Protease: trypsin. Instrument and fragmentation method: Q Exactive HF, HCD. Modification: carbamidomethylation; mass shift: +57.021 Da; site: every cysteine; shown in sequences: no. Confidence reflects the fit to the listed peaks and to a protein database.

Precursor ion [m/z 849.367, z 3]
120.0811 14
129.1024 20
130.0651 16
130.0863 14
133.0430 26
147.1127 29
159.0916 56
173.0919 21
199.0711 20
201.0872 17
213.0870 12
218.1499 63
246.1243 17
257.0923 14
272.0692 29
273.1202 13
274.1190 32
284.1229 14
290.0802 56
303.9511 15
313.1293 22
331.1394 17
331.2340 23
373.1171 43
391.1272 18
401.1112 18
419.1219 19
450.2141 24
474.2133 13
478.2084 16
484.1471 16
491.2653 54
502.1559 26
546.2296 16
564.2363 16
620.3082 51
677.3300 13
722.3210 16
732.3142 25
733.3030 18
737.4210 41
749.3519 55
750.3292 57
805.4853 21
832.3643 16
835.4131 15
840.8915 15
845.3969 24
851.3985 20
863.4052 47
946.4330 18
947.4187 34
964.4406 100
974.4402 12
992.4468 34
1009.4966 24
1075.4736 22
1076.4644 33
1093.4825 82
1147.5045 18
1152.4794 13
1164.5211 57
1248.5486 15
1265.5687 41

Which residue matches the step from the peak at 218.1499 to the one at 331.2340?
Subtraction gives 113.0841, which matches the residue mass of leucine or isoleucine (L/I) (113.0841).

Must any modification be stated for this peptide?
No, none.

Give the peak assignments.
147.1127 y1; 218.1499 y2; 331.2340 y3; 491.2653 y4; 620.3082 y5; 749.3519 y6; 964.4406 y8; 1093.4825 y9; 1164.5211 y10; 1265.5687 y11; 274.1190 b2; 331.1394 b3; 478.2084 b4; 863.4052 b9; 992.4468 b10; 1152.4794 b11; 129.1024 y1-H2O; 130.0863 y1-NH3; 946.4330 y8-H2O; 947.4187 y8-NH3; 474.2133 y8-NH3^2; 1075.4736 y9-H2O; 1076.4644 y9-NH3; 1147.5045 y10-NH3; 1248.5486 y11-NH3; 313.1293 b3-H2O; 732.3142 b8-H2O; 845.3969 b9-H2O; 974.4402 b10-H2O; 246.1243 a2; 450.2141 a4; 835.4131 a9; 173.0919 internal TA; 201.0872 internal AE; 272.0692 internal EC-H2O; 273.1202 internal SGGA; 290.0802 internal EC; 373.1171 internal CET-H2O; 391.1272 internal CET; 401.1112 internal ECE-H2O; 419.1219 internal ECE; 120.0811 immonium F; 133.0430 immonium C(cam); 159.0916 immonium W

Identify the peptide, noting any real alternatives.
WSGFSGGAIECETAENTEECIAK
Chance of being right: 99%

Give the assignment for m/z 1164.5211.
The peak at m/z 1164.5211 is assigned to y10, which represents the last 10 residues (AENTEECIAK), charge 1+.

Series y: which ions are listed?
y1, y2, y3, y4, y5, y6, y8, y9, y10 and y11.

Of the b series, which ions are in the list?
b2, b3, b4, b9, b10 and b11.